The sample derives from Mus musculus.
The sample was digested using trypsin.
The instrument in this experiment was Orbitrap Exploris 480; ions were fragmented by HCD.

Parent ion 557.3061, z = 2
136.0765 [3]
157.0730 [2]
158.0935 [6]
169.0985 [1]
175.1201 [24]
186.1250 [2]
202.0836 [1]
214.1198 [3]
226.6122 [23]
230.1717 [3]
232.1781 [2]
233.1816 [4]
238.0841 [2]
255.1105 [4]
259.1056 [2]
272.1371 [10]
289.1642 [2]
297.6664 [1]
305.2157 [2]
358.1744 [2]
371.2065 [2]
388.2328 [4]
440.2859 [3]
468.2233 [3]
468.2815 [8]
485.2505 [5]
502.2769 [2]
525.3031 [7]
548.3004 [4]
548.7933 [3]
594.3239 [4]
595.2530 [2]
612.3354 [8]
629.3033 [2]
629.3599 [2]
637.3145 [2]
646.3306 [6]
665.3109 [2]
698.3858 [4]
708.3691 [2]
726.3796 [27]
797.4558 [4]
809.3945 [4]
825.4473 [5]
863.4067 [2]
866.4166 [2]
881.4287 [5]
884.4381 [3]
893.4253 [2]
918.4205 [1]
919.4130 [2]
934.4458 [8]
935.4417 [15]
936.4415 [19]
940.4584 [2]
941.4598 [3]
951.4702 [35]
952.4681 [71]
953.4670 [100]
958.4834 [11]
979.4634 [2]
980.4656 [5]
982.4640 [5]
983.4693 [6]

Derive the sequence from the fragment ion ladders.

The precursor m/z of 557.3061 at charge 2+ translates to a neutral mass of 1112.598 Da.

The y ladder begins at 19.018 (water plus a proton) and is read from the C-terminus:
y1 175.1201: +156.1023 = R
y2 289.1642: +114.0441 = N
y3 388.2328: +99.0686 = V
y4 502.2769: +114.0441 = N
y6 646.3306: +144.0537 = a mass that would fit G + S
Step from the final y ion to the whole peptide (MH+): 467.27 = Y with the terminal +304.21

Stepping through the b ions from the N-terminus, beginning from a proton (1.007):
b1 468.2815: +467.2742 = Y with the terminal +304.21
b2 525.3031: +57.0216 = G
b3 612.3354: +87.0323 = S
b4 726.3796: +114.0442 = N
b5 825.4473: +99.0677 = V
MH+ less water exceeds the last b ion by 270.15, corresponding to a mass that would fit N + R

The match is (tmtpro)-YGSNVNR (calculated mass 1112.590 Da).

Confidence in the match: 0.99
Peak identities: imm(Y) 136.08, y1-NH3 158.09, y1 175.12, internal GSN 259.11, y2-NH3 272.14, y2 289.16, cleaved tag 305.22, internal GSNV 358.17, y3-NH3 371.21, y3 388.23, a1 440.29, b1 468.28, y4-NH3 485.25, y4 502.28, b2 525.30, prec-H2O²⁺ 548.30, prec-NH3²⁺ 548.79, b3-H2O 594.32, b3 612.34, y6-NH3 629.30, y6 646.33, a4 698.39, b4-H2O 708.37, b4 726.38, a5 797.46, b5 825.45